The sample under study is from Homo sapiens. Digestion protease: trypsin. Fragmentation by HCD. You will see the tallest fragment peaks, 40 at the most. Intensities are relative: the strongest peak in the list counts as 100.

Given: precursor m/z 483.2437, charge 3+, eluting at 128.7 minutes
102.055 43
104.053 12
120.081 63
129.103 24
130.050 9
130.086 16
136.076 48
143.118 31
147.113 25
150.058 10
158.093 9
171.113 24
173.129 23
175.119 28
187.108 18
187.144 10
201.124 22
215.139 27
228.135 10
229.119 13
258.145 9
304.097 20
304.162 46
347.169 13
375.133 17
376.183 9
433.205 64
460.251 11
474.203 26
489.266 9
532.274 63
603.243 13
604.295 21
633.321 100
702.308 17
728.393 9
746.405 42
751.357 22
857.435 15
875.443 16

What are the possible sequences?
VAGMDVELTVEER, probability 99%

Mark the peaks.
{"y1": 175.12, "y2": 304.16, "y3": 433.21, "y4": 532.27, "y5": 633.32, "y6": 746.41, "y7": 875.44, "b2": 171.11, "b3": 228.14, "b5": 474.20, "b7": 702.31, "y1-NH3": 158.09, "y6-H2O": 728.39, "y7-H2O": 857.44, "a2": 143.12, "TV-CO internal": 173.13, "LT-CO internal": 187.14, "TV internal": 201.12, "LT internal": 215.14, "VE internal": 229.12, "GMD internal": 304.10, "AGMD internal": 375.13, "immonium E": 102.06, "immonium M": 104.05}

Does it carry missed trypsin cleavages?
There are none.